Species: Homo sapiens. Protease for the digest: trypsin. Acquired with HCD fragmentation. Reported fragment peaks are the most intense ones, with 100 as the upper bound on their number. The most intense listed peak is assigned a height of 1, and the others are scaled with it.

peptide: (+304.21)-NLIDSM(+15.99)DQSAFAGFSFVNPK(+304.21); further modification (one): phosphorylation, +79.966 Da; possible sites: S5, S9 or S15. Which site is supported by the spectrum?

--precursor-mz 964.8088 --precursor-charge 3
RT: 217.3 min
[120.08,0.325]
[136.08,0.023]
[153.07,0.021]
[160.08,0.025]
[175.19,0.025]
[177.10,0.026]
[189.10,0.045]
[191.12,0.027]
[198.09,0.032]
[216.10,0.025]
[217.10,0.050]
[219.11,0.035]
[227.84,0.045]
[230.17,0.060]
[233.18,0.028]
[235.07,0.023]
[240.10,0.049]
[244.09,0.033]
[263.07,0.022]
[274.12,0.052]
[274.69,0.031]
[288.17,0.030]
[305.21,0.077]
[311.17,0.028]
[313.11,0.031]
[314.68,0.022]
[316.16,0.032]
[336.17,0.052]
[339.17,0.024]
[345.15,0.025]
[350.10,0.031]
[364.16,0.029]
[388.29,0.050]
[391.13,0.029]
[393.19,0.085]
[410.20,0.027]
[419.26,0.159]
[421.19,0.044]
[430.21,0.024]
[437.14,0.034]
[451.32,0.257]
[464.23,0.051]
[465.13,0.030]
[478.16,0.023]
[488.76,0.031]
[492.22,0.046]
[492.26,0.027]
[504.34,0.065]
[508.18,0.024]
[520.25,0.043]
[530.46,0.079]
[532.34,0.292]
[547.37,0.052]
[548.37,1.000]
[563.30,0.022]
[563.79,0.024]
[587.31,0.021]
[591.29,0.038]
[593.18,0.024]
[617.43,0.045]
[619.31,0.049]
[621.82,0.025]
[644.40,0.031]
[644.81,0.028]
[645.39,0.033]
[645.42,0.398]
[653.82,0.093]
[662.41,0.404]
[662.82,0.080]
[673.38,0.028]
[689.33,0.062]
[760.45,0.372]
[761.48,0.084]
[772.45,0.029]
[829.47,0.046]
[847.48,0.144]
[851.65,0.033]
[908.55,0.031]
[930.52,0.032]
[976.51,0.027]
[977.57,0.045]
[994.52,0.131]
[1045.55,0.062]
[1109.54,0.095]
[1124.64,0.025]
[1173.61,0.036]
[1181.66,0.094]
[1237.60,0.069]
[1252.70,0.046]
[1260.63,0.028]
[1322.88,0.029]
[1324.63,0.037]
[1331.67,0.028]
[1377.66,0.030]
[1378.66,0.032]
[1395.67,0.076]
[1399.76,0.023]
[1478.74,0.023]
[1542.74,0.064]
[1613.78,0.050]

S15 fits b10 at 1395.67, b11 at 1542.74 and b12 at 1613.78; the alternative, S9, fails to. Putting the modification on S15 matches b5 at 847.48, b6 at 994.52 and b7 at 1109.54; putting it on S5 does not. Result: site S15, (+304.21)-NLIDSM(+15.99)DQSAFAGFS(+79.97)FVNPK(+304.21).

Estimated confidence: firm
Annotated peaks:
m/z 120.08: Imm-F
m/z 191.12: int. AF-CO
m/z 198.09: int. QS-H2O
m/z 216.10: int. QS
m/z 219.11: int. AF
m/z 235.07: int. SM(+15.99)
m/z 244.09: int. DQ
m/z 263.07: int. M(+15.99)D
m/z 274.69: y2²⁺
m/z 305.21: whole tag
m/z 311.17: int. VNP
m/z 350.10: int. DSM(+15.99)
m/z 391.13: int. M(+15.99)DQ
m/z 419.26: b1
m/z 451.32: y1
m/z 465.13: int. DSM(+15.99)D
m/z 478.16: int. SM(+15.99)DQ
m/z 504.34: a2
m/z 532.34: b2
m/z 548.37: y2
m/z 617.43: a3
m/z 644.40: y3-H2O
m/z 645.39: y3-NH3
m/z 645.42: b3
m/z 662.41: y3
m/z 760.45: b4
m/z 761.48: y4
m/z 829.47: b5-H2O
m/z 847.48: b5
m/z 908.55: y5
m/z 930.52: b6-CH4SO
m/z 976.51: b6-H2O
m/z 977.57: y6-H3PO4
m/z 994.52: b6
m/z 1045.55: b7-CH4SO
m/z 1109.54: b7
m/z 1124.64: y7-H3PO4
m/z 1173.61: b8-CH4SO
m/z 1181.66: y8-H3PO4
m/z 1237.60: b8
m/z 1252.70: y9-H3PO4
m/z 1260.63: b9-CH4SO
m/z 1324.63: b9
m/z 1331.67: b10-CH4SO
m/z 1377.66: b10-H2O
m/z 1378.66: b10-H2O M+1
m/z 1395.67: b10
m/z 1399.76: y10-H3PO4
m/z 1478.74: b11-CH4SO
m/z 1542.74: b11
m/z 1613.78: b12